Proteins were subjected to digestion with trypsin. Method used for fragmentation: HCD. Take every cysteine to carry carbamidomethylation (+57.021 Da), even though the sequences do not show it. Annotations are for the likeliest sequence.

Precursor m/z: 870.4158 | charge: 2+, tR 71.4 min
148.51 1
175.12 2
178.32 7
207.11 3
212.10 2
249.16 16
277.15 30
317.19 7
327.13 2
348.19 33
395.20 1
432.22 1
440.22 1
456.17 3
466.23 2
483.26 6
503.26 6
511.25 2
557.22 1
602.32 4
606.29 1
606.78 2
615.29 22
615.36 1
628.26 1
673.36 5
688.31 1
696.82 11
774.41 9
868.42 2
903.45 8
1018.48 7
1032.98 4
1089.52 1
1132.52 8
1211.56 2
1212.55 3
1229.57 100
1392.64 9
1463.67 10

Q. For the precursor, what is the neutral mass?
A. 1738.817 Da = 2 × (m/z − 1.00728).

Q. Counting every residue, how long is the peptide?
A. A total of 16 residues.

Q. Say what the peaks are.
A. 175.12 -> y1 | 212.10 -> int(PN) | 249.16 -> a2 | 277.15 -> b2 | 317.19 -> y3 | 327.13 -> int(PND) | 348.19 -> b3 | 432.22 -> y4 | 456.17 -> int(PNDE) | 483.26 -> a4 | 503.26 -> y5 | 511.25 -> b4 | 557.22 -> int(PNDET) | 602.32 -> y6 | 606.29 -> y12-H2O(2+) | 606.78 -> y12-NH3(2+) | 615.29 -> y12(2+) | 628.26 -> int(PNDETA) | 673.36 -> y7 | 688.31 -> y13-NH3(2+) | 696.82 -> y13(2+) | 774.41 -> y8 | 903.45 -> y9 | 1018.48 -> y10 | 1132.52 -> y11 | 1211.56 -> y12-H2O | 1212.55 -> y12-NH3 | 1229.57 -> y12 | 1392.64 -> y13 | 1463.67 -> y14

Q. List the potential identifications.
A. {"YLAYPNDETAVADAAR": 0.99}